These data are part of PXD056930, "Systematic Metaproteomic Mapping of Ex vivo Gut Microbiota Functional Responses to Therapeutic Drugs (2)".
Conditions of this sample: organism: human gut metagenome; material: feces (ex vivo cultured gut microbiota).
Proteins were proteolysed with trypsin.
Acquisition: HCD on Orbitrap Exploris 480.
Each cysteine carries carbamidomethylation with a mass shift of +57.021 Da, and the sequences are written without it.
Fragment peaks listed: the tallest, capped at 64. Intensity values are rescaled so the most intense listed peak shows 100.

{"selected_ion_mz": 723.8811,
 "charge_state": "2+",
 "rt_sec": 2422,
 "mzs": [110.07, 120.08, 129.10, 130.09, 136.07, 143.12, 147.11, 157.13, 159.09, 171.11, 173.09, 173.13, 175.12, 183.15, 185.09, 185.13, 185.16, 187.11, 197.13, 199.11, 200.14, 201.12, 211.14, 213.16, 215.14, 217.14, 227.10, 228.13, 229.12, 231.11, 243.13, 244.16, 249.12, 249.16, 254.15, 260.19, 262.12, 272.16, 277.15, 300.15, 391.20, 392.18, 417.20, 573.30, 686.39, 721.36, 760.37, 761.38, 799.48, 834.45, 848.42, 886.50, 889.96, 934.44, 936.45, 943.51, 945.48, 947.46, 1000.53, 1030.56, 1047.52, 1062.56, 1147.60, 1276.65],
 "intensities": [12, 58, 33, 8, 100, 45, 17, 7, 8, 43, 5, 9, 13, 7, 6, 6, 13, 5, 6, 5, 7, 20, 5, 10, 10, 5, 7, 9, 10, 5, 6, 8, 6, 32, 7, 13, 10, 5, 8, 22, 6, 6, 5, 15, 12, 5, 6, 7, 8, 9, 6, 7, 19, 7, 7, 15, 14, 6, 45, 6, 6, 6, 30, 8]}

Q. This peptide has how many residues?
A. Its length is 14 residues.

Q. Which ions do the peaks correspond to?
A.
* 417.20 = y4
* 573.30 = y5
* 886.50 = y8
* 943.51 = y9
* 1000.53 = y10
* 1147.60 = y11
* 1276.65 = y12
* 171.11 = b2
* 300.15 = b3
* 761.38 = b8
* 1030.56 = b10
* 173.09 = y2-18
* 143.12 = a2
* 262.12 = int FGG
* 120.08 = imm(F)

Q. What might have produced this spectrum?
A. GLEFGGSLIRPEAT
ID confidence: 0.99

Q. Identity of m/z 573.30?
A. m/z 573.30, ion y5, the last 5 residues (RPEAT), charge 1+.

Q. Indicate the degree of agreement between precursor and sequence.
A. -2.6 ppm, based on a calculated m/z of 723.8830.